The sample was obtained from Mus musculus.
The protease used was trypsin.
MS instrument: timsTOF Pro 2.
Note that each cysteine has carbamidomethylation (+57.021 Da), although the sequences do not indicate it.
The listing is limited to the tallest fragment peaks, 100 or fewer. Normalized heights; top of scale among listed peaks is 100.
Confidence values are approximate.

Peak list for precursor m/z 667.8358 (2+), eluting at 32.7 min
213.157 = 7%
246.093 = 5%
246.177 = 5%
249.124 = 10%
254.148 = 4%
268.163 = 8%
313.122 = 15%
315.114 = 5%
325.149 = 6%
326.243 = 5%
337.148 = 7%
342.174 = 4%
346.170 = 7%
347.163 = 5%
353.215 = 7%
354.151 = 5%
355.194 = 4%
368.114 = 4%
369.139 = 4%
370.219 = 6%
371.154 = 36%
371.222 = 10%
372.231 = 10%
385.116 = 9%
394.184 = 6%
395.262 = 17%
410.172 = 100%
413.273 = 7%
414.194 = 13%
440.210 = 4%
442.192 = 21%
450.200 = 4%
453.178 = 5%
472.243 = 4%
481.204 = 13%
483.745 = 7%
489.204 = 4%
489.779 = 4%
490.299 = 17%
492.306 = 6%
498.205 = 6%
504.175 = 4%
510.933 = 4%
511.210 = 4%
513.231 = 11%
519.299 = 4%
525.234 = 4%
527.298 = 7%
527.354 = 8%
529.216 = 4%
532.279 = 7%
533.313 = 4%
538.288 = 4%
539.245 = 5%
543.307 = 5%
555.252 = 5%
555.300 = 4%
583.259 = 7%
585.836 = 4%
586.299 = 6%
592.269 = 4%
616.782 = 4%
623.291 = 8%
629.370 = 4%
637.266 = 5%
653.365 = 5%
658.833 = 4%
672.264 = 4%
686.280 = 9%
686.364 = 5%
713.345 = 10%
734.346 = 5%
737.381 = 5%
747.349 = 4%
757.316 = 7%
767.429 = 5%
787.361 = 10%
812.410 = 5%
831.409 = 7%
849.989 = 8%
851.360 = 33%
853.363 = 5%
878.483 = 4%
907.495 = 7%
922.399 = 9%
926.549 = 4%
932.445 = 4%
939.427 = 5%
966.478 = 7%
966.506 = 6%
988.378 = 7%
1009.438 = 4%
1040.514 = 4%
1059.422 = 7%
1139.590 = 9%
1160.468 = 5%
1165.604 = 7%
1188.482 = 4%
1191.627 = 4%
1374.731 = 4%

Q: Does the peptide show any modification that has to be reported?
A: Yep: oxidation on M12.

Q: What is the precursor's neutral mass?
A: 1333.657 Da = 2 × (m/z − 1.00728).

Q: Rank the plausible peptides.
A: VIISAPSADAPM(ox)F
Reliability: 0.98

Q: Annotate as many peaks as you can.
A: y2+ (313.122), y3+ (410.172), y4+ (481.204), y8+ (851.360), y9+ (922.399), y10+ (1009.438), b2+ (213.157), b3+ (326.243), b4+ (413.273), y2-CH4SO+ (249.124), y8-CH4SO+ (787.361), b4-H2O+ (395.262), b10-H2O+ (907.495), parent-H2O++ (658.833), int(PSAD) (371.154), int(PSADA) (442.192), int(PSADAP) (539.245)

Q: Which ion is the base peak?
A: m/z 410.172 is due to y3+, that is, the last 3 residues (PMF), charge 1+.

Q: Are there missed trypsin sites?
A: Zero missed sites.

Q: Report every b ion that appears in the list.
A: b2, b3 and b4.